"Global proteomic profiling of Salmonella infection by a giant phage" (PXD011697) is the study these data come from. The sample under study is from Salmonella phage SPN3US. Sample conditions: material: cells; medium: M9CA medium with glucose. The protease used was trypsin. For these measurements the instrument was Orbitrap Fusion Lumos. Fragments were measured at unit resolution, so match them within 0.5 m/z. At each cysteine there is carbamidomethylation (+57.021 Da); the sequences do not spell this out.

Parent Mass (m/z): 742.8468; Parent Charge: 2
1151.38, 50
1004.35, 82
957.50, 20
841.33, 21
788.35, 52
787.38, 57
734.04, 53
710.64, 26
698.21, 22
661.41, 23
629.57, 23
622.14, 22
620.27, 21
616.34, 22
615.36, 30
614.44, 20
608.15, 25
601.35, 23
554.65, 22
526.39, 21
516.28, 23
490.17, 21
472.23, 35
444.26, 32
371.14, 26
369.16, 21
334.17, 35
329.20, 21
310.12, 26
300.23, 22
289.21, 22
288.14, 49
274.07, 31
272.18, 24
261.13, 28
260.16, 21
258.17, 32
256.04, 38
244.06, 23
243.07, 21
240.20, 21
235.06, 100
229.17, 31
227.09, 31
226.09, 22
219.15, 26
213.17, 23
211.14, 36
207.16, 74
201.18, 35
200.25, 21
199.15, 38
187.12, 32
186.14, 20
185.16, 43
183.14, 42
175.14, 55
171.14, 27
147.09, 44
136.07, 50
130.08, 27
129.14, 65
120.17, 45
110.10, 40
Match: SFVFGGECETPVR, near certain, 99%
Explained intensity: 30%
Backbone bonds with an ion: 8 of 12
Observed mass: 1483.679 Da
Order not shown by the fragments: S1-F2, G5-C8
Fragment matches:
- 120.17: F immonium
- 175.14: y1
- 207.16: a2
- 235.06: b2
- 256.04: y2-H2O
- 274.07: y2
- 334.17: b3
- 371.14: y3
- 472.23: y4
- 601.35: y5
- 734.04: parent-H2O++
- 1004.35: y9
- 1151.38: y10